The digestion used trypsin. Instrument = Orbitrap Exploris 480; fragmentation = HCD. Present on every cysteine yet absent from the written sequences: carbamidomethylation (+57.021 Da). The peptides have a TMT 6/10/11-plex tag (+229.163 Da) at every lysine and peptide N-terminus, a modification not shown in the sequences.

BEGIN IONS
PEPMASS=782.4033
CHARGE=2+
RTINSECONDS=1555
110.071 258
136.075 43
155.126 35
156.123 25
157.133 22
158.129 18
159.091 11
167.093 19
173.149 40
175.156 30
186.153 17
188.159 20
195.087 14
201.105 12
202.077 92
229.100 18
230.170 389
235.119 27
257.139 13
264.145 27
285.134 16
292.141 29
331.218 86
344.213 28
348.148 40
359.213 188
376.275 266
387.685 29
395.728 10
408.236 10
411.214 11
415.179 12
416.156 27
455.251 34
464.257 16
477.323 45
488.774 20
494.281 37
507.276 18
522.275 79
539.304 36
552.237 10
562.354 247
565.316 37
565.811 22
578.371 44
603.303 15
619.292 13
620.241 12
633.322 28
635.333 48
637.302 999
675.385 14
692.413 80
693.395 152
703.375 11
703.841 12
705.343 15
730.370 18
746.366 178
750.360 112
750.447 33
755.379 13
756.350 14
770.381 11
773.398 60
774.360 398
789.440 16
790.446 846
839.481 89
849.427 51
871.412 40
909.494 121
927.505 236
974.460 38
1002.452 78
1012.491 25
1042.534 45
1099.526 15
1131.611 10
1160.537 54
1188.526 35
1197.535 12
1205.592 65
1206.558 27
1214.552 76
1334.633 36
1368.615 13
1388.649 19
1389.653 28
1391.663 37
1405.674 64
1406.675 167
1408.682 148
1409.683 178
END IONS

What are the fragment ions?
376.275 y1 +K; 562.354 y2 +W; 693.395 y3 +M; 790.446 y4 +P; 395.728 y4++; 927.505 y5 +H; 464.257 y5++; 1042.534 y6 +D; 1205.592 y7 +Y; 603.303 y7++; 359.213 b1 +E; 522.275 b2 +Y; 637.302 b3 +D; 774.360 b4 +H; 387.685 b4++; 871.412 b5 +P; 1002.452 b6 +M; 1188.526 b7 +W; 675.385 y3-H2O; 619.292 b3-H2O; 756.350 b4-H2O; 331.218 a1; 494.281 a2; 746.366 a4; 974.460 a6; 1160.537 a7; 773.398 precursor-H2O++; 201.105 internal PM-CO; 229.100 internal PM; 235.119 internal HP; 415.179 internal PMW; 416.156 internal YDH; 552.237 internal HPMW; 110.071 Imm-H; 136.075 Imm-Y; 159.091 Imm-W; 230.170 intact tag

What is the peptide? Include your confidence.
{"EYDHPMWK": "99%"}

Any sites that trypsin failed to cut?
No, none.

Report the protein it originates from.
Glycosyl hydrolase (AOB46_02560, A0A0N0ZXG6, Chryseobacterium indologenes), residues 375 to 382.

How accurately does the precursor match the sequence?
With a calculated m/z of 782.4051, the error comes to -2.4 ppm.